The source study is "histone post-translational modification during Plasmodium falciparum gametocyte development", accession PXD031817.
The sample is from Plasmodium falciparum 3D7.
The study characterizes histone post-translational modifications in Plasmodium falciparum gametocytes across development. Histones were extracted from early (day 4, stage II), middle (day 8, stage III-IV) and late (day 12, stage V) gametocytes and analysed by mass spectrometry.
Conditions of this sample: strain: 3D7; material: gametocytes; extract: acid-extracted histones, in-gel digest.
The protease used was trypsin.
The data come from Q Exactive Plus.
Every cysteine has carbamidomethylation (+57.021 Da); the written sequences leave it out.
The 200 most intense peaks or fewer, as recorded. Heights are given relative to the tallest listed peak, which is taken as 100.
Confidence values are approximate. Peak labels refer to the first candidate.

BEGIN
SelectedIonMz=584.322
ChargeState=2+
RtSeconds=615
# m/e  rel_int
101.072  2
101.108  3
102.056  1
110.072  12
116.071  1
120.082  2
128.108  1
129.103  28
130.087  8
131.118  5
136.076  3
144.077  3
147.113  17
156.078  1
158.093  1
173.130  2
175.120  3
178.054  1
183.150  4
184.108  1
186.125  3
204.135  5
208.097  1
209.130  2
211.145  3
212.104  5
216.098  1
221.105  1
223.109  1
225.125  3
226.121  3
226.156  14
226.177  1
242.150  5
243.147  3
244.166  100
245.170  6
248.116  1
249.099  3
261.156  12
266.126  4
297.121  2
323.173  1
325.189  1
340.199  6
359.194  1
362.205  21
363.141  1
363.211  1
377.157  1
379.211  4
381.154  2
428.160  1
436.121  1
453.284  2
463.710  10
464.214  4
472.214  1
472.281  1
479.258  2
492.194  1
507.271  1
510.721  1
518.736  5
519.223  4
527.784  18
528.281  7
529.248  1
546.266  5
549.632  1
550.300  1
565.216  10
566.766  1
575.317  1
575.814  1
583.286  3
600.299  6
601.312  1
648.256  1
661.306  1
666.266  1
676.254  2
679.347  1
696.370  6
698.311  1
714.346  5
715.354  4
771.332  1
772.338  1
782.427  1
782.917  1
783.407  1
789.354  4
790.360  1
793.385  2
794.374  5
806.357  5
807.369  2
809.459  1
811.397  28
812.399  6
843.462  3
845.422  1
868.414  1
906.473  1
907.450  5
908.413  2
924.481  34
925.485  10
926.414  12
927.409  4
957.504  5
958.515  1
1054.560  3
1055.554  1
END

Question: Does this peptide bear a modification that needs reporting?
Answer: No reportable modification.

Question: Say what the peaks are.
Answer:
ion	m/z
y1	147.113
y2	244.166
y3	359.194
y4	472.281
y7	843.462
y8	957.504
y8++	479.258
y9	1054.560
y9++	527.784
b2	211.145
b3	325.189
b4	453.284
b6	696.370
b7	809.459
b8	924.481
y1-H2O	129.103
y1-NH3	130.087
y2-H2O	226.156
b5-NH3	550.300
b6-NH3	679.347
b8-H2O	906.473
b8-NH3	907.450
a2	183.150
prec-H2O++	575.317
int(PN-CO)	184.108
int(PN)	212.104
int(NK)	243.147
int(PNK)	340.199
int(PNKNE)	583.286
immonium K	101.108
immonium E	102.056
y2 isotope	245.170
y9++ isotope	528.281
prec-H2O++ isotope	575.814
b8 isotope	925.485
y8 isotope	958.515

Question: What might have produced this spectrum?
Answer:
1) IPNKNELDPK - 99%

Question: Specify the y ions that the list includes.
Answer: y1, y2, y3, y4, y7, y8 and y9.

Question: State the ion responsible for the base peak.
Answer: The ion observed at m/z 244.166 is y2. It represents the last 2 residues (PK), charge 1+.

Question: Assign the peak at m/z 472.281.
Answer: m/z 472.281 is y4: the last 4 residues (LDPK), charge 1+.